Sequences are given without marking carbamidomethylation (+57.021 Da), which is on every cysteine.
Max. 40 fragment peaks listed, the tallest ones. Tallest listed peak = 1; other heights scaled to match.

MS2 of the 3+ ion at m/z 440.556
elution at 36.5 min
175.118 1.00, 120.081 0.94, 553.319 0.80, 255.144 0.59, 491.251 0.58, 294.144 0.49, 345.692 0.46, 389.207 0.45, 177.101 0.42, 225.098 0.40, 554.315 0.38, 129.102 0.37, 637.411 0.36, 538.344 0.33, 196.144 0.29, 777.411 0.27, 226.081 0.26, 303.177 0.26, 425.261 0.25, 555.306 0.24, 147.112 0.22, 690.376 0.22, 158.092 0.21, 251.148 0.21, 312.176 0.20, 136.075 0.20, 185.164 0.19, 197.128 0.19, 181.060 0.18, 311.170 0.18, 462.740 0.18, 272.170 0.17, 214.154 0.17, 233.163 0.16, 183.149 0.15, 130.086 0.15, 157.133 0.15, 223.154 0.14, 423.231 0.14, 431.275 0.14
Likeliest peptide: [-17.0265]-QNIGFSHLHQR (almost certain)
Intensity explained: 52%
Backbone bonds with an ion: 8 of 10
From protein: Fanconi anemia group D2 protein homolog (Fancd2, Q80V62)
Position in protein: 995-1005
Organism: Mus musculus
Precursor neutral mass: 1318.646 Da
Order not shown by the fragments: Q1-N2, L8-H9
Peak identities: [(175.118, "y1"), (303.177, "y2"), (553.319, "y4"), (690.376, "y5"), (345.692, "y5(2+)"), (777.411, "y6"), (389.207, "y6(2+)"), (462.740, "y7(2+)"), (491.251, "y8(2+)"), (226.081, "b2"), (158.092, "y1-NH3"), (311.170, "a3"), (223.154, "int. HL-CO"), (225.098, "int. SH"), (251.148, "int. HL"), (120.081, "immonium F")]

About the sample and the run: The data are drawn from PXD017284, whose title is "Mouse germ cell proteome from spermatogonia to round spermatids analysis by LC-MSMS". organism=Mus musculus. Sample details: material: male germ cells; fraction: fraction 5. Cleavage enzyme: trypsin. Spectra were acquired by HCD fragmentation; the instrument was Q Exactive HF.